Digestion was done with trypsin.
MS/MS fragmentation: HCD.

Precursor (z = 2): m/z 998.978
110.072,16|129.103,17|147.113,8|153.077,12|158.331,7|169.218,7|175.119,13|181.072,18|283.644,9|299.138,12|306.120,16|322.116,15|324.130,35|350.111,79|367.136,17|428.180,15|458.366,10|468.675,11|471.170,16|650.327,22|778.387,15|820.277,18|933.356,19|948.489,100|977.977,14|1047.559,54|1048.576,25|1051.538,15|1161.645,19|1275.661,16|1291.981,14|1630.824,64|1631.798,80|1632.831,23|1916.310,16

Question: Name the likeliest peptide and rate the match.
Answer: [Carbamyl]-HGEPEEDIVGLQAFQER, probability 99%

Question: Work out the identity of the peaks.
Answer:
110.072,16 immonium H|129.103,17 unassigned|147.113,8 unassigned|153.077,12 a1|158.331,7 unassigned|169.218,7 unassigned|175.119,13 y1|181.072,18 b1|283.644,9 unassigned|299.138,12 unassigned|306.120,16 unassigned|322.116,15 unassigned|324.130,35 unassigned|350.111,79 unassigned|367.136,17 b3|428.180,15 unassigned|458.366,10 unassigned|468.675,11 unassigned|471.170,16 PEED internal|650.327,22 y5|778.387,15 y6|820.277,18 unassigned|933.356,19 unassigned|948.489,100 y8|977.977,14 unassigned|1047.559,54 y9|1048.576,25 unassigned|1051.538,15 unassigned|1161.645,19 unassigned|1275.661,16 y11|1291.981,14 unassigned|1630.824,64 y14|1631.798,80 unassigned|1632.831,23 unassigned|1916.310,16 unassigned

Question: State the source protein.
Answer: Nuclear pore complex protein Nup155 (NUP155, O75694), residues 952 to 968.

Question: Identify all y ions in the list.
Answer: y1, y5, y6, y8, y9, y11 and y14.